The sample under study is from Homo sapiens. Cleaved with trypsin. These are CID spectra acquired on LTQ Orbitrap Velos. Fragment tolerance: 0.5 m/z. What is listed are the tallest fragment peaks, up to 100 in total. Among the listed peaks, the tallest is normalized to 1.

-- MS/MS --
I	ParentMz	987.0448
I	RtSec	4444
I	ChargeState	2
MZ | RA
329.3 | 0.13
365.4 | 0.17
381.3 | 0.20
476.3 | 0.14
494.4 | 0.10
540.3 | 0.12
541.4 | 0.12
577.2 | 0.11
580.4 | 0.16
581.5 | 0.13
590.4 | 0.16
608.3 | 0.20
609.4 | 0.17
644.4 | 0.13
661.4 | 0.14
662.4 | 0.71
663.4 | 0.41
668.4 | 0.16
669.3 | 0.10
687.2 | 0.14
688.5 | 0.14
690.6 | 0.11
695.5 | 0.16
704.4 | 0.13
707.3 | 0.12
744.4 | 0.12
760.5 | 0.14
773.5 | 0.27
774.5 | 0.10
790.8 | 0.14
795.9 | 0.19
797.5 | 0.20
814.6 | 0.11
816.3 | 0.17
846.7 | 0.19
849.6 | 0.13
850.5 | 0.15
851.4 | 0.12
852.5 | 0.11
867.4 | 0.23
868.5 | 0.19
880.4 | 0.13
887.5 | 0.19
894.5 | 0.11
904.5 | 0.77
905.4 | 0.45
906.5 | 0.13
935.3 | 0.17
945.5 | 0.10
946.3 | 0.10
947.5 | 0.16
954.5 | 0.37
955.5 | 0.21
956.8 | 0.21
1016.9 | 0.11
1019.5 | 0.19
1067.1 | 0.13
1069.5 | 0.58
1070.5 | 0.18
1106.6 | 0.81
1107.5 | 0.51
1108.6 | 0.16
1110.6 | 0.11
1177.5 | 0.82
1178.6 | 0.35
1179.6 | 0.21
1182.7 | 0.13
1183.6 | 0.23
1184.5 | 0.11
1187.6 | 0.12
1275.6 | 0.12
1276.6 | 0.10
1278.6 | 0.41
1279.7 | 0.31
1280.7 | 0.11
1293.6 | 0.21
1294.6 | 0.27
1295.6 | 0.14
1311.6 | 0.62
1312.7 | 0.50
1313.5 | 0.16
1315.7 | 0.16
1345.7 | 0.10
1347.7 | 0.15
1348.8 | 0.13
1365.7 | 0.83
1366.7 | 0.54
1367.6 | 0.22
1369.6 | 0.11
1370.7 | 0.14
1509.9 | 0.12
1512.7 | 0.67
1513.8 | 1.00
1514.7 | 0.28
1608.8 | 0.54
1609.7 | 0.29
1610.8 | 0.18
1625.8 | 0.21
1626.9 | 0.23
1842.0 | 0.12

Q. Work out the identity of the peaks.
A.
1365.7  y13
1177.5  y11
1106.6  y10
904.5  y8
662.4  y6
1512.7  y14
1311.6  b12
1069.5  b10
1366.7  y13 isotope
1608.8  b15
1107.5  y10 isotope
1312.7  b12 isotope
905.4  y8 isotope
1278.6  y12
663.4  y6 isotope
954.5  b9
1178.6  y11 isotope
1279.7  y12 isotope
1609.7  b15 isotope
1294.6  b12-NH3
867.4  b8
1626.9  y15 isotope
1183.6  b11
1293.6  b12-H2O
1625.8  y15
955.5  b9 isotope
608.3  b5
887.5  y8-NH3
1019.5  y9
1070.5  b10 isotope
365.4  y3
695.5  b6
580.4  a5 or y11-H2O++
590.4  b5-H2O
850.5  b8-NH3
1295.6  b12-NH3 isotope
644.4  y6-H2O
1184.5  b11 isotope

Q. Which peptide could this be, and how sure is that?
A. K[+4.0251]SQIFSTASDNQPTVTIK[+4.0251]
Estimated probability: 99%

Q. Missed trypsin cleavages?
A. Zero missed sites.